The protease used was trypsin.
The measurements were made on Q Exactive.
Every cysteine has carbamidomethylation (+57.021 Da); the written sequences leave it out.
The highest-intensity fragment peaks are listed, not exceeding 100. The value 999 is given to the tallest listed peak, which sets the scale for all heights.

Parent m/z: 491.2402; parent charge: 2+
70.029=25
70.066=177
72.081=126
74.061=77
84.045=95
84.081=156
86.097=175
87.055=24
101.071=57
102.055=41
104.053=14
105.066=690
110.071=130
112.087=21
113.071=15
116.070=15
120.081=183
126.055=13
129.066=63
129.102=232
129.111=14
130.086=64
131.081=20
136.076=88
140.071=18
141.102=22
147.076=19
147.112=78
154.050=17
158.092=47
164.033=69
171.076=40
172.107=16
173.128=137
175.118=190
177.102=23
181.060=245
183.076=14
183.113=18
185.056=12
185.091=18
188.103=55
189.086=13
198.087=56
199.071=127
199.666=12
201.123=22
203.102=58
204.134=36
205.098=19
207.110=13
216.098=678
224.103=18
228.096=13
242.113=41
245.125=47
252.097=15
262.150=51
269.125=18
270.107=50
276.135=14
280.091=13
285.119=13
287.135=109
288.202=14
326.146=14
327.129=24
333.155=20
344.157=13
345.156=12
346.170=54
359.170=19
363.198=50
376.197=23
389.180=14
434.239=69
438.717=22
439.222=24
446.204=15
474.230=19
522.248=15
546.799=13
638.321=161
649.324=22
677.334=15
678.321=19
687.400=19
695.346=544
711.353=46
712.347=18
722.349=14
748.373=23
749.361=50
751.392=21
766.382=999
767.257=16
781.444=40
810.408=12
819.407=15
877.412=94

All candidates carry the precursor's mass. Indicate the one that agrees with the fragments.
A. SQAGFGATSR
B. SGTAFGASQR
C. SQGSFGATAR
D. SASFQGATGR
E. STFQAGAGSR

A fits best. Ion matches (b and y): 10 for A, 1 for B, 3 for C, 1 for D and 3 for E.

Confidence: high
Annotation: 74.061 -> immonium T; 84.045 -> immonium Q-NH3; 101.071 -> immonium Q; 112.087 -> immonium R-NH3; 120.081 -> immonium F; 129.066 -> int. AG; 129.111 -> immonium R; 158.092 -> y1-NH3; 171.076 -> int. TS-H2O; 175.118 -> y1; 177.102 -> int. GF-CO; 188.103 -> a2; 189.086 -> int. TS; 198.087 -> b2-H2O; 199.071 -> b2-NH3; 205.098 -> int. GF; 216.098 -> b2; 245.125 -> y2-NH3; 262.150 -> y2; 269.125 -> b3-H2O; 270.107 -> b3-NH3; 276.135 -> int. AGF; 287.135 -> b3; 326.146 -> b4-H2O; 327.129 -> b4-NH3; 333.155 -> int. AGFG; 344.157 -> b4; 346.170 -> y3-NH3; 363.198 -> y3; 434.239 -> y4; 438.717 -> y9-H2O(2+); 439.222 -> y9-H2O(2+) isotope; 474.230 -> y5-NH3; 638.321 -> y6; 677.334 -> y7-H2O; 678.321 -> y7-NH3; 695.346 -> y7; 748.373 -> y8-H2O; 749.361 -> y8-NH3; 766.382 -> y8; 877.412 -> y9-NH3